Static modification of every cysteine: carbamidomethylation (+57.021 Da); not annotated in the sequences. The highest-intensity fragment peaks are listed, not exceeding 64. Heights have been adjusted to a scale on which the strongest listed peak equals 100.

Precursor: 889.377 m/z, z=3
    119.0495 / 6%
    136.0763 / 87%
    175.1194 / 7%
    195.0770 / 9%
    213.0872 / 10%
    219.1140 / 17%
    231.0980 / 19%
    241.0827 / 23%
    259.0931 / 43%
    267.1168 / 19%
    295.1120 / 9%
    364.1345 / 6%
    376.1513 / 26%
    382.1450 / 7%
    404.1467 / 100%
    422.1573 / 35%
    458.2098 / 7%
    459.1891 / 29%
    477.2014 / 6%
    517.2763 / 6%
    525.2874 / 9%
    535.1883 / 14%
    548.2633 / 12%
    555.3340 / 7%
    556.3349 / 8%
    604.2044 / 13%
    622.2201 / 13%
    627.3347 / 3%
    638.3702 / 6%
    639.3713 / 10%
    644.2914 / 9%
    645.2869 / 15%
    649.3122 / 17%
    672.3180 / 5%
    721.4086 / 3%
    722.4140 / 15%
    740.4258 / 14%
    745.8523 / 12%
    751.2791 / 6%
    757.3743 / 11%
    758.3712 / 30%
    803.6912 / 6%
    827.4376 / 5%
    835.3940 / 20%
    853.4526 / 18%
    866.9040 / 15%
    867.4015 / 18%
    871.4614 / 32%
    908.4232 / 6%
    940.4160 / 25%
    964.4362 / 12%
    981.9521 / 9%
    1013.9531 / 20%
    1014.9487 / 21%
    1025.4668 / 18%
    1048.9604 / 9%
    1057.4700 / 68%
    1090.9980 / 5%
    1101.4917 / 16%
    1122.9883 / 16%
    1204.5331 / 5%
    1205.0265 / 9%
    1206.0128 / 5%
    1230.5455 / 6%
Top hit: EEYMSFM(ox)NQFLEHEWTNMQR (confidence 0.99)
Calculated monoisotopic mass: 2665.1036 Da | Explained intensity: 66% | Protein match: Disabled homolog 2-interacting protein (DAB2IP, Q5VWQ8) | Organism: Homo sapiens | Observed mass: 2665.109 Da
Peak assignments:
ion	m/z
imm(Y)	136.0763
y1	175.1194
a2	231.0980
b2-H2O	241.0827
b2	259.0931
int YM-CO	267.1168
int YM	295.1120
int YMS-H2O	364.1345
int YMS	382.1450
b3-H2O	404.1467
b3	422.1573
b4-H2O	535.1883
y4	548.2633
b5-H2O	622.2201
y5	649.3122
y10++	672.3180
y11++	745.8523
y6	835.3940
y13++	866.9040
y13++ 13C	867.4015
y14-CH4SO++	908.4232
y14++	940.4160
y7	964.4362
y15-CH4SO++	981.9521
y15++	1013.9531
y16-CH4SO++	1025.4668
y16-NH3++	1048.9604
y16++	1057.4700
y17-CH4SO++	1090.9980
y8	1101.4917
y17++	1122.9883
y18++	1204.5331
y18++ 13C	1205.0265
y9	1230.5455

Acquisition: Sample origin: Homo sapiens. Peptides were generated by digestion with trypsin. Fragmentation method: HCD.